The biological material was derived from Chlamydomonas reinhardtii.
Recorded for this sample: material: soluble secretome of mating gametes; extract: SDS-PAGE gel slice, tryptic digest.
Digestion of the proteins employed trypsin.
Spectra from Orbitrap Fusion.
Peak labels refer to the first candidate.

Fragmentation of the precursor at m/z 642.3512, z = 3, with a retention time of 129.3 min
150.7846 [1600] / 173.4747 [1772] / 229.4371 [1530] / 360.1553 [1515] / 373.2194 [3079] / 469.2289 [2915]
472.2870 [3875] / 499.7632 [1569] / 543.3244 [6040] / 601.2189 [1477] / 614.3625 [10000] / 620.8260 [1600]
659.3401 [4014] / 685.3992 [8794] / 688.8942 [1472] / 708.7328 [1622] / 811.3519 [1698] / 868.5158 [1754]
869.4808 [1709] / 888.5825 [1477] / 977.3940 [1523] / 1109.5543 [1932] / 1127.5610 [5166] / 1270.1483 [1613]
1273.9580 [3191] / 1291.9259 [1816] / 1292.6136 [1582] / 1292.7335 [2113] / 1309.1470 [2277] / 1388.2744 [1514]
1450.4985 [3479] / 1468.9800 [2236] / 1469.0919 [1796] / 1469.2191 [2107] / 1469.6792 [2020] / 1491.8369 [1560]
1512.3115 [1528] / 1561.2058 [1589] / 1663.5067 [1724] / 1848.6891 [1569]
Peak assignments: y3 at 373.22, y4 at 472.29, y5 at 543.32, y6 at 614.36, y7 at 685.40, b6 at 659.34, b8 at 869.48, b10 at 1127.56, b10-H2O at 1109.55, int. PDF at 360.16, int. PLEE at 469.23
First choice: LPDFSVPLEELAAAVTPR
How sure: good
Elemental formula: C88H141N21O27
Bonds covered: 8 of 17
From protein: Aminotransferase class I/classII large domain-containing protein (CHLRE_01g034050v5, A0A2K3E6X1)